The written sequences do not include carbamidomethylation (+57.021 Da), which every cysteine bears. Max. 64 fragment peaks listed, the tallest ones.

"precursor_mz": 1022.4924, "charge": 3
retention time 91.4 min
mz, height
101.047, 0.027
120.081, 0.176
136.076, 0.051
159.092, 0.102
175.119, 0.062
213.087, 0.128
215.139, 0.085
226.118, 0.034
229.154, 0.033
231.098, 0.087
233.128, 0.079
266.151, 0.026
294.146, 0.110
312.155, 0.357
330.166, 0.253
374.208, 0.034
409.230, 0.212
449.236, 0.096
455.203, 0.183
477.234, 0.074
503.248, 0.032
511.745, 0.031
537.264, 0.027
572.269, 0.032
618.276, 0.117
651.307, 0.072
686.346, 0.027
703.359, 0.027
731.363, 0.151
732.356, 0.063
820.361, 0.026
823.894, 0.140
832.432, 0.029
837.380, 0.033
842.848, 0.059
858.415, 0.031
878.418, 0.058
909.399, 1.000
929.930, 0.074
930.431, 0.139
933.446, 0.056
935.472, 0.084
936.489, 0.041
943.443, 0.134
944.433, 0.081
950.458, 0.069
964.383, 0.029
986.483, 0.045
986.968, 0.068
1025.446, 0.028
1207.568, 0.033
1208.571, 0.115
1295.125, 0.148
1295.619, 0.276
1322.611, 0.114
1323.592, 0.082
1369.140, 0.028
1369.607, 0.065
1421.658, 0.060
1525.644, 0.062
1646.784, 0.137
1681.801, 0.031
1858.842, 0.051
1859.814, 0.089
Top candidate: ETVFPYLEDIPDPQVNWIPCQDPHR
How sure: confident
Mass error: +5.4 ppm
Bond coverage: 13 of 24
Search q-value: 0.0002
Precursor neutral mass: 3064.455 Da
Order not fixed by the main ion series: E1-T2, P5-D9, P11-D12, P13-Q14, P19-D22, P23-H24
Ions assigned: 909.399 y7 | 312.155 b3-H2O | 1295.619 y21 2+ 13C | 330.166 b3 | 409.230 y3 | 455.203 y7 2+ | 120.081 immonium F | 731.363 internal PYLEDI | 1295.125 y21 2+ | 823.894 y13 2+ | 930.431 y15 2+ 13C | 1646.784 y13 | 213.087 b2-H2O | 618.276 internal PYLED | 1208.571 y9 | 1322.611 y10 | 159.092 immonium W | 449.236 a4 | 231.098 b2 | 477.234 b4 | 929.930 y15 2+ | 651.307 internal PDPQVN | 175.119 y1 | 1421.658 y11 | 136.076 immonium Y | 986.483 y16 2+ | 374.208 internal PYL | 226.118 internal PQ | 503.248 internal PYLE | 511.745 y8 2+ | 832.432 b7-H2O | 537.264 internal PDPQV

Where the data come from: The biological material was derived from Homo sapiens. Experimental condition: material: tracheal aspirate; clinical group: intubated premature infant with lung injury. The proteins had been digested by trypsin. Fragmentation was carried out by HCD, with Q Exactive as the instrument.